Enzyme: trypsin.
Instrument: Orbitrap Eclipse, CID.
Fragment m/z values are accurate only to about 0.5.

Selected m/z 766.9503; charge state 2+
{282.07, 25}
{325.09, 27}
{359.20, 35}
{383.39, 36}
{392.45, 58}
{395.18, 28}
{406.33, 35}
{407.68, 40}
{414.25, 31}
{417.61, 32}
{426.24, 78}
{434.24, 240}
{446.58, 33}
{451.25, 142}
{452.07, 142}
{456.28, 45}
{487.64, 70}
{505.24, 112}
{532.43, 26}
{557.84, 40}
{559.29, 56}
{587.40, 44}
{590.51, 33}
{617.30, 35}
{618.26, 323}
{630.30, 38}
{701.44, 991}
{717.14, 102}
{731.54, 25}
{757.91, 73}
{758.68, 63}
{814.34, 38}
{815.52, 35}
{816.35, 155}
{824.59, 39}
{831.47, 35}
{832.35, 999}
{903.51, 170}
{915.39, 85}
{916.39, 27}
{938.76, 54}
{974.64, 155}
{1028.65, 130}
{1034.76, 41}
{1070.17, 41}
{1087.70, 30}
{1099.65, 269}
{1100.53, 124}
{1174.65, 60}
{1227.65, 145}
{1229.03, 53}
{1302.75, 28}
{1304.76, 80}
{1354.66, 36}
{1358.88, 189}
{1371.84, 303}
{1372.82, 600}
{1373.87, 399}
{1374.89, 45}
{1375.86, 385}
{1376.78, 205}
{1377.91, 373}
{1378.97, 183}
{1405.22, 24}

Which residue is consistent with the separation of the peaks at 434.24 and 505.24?
The two peaks differ by 71.00; this matches alanine (A), residue mass 71.04.

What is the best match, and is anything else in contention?
[TMTpro]-EAIVDAALSALR, 99%

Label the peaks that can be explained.
359.20 y3; 406.33 a1; 434.24 b1; 505.24 b2; 559.29 y5; 590.51 a3; 618.26 b3; 630.30 y6; 701.44 y7; 717.14 b4; 757.91 parent-H2O^2+; 814.34 b5-H2O; 816.35 y8; 832.35 b5; 903.51 b6; 915.39 y9; 916.39 y9 13C; 974.64 b7; 1028.65 y10; 1087.70 b8; 1099.65 y11; 1100.53 y11 13C; 1174.65 b9; 1227.65 b10-H2O; 1358.88 b11

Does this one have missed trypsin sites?
None were missed.

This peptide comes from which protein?
Protein disulfide-isomerase A6 (PDIA6, Q15084), residues 121 to 132.

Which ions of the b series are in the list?
b1, b2, b3, b4, b5, b6, b7, b8, b9 and b11.

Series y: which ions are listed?
y3, y5, y6, y7, y8, y9, y10 and y11.